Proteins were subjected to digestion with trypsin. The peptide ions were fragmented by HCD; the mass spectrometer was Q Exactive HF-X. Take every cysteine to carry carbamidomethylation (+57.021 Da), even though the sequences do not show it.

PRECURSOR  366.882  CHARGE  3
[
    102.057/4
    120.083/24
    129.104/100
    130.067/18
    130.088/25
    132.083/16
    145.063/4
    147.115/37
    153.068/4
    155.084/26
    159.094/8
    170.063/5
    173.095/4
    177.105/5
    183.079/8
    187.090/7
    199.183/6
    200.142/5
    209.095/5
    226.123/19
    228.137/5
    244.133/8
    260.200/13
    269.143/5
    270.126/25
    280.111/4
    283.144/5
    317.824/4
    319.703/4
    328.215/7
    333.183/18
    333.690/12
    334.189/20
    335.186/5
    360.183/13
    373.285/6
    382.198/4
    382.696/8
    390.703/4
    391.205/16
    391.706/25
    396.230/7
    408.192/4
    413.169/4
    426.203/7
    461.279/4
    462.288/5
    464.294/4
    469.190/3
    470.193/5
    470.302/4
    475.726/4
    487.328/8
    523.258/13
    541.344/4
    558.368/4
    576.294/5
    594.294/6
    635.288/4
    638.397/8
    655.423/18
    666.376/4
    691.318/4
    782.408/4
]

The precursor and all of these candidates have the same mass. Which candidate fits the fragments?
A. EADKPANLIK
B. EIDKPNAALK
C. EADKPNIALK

A = EADKPANLIK. Match counts for b and y ions: 7 for A, 2 for B and 5 for C.

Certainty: very high
Fragment assignments: 147.115 [y1]; 260.200 [y2]; 373.285 [y3]; 487.328 [y4]; 558.368 [y5]; 655.423 [y6]; 328.215 [y6 2+]; 129.104 [y1-H2O]; 130.088 [y1-NH3]; 470.302 [y4-NH3]; 541.344 [y5-NH3]; 638.397 [y6-NH3]; 319.703 [y6-NH3 2+]; 183.079 [b2-H2O]; 426.203 [b4-H2O]; 523.258 [b5-H2O]; 594.294 [b6-H2O]; 102.057 [a1]; 173.095 [a2]; 283.144 [internal PAN]; 396.230 [internal PANL]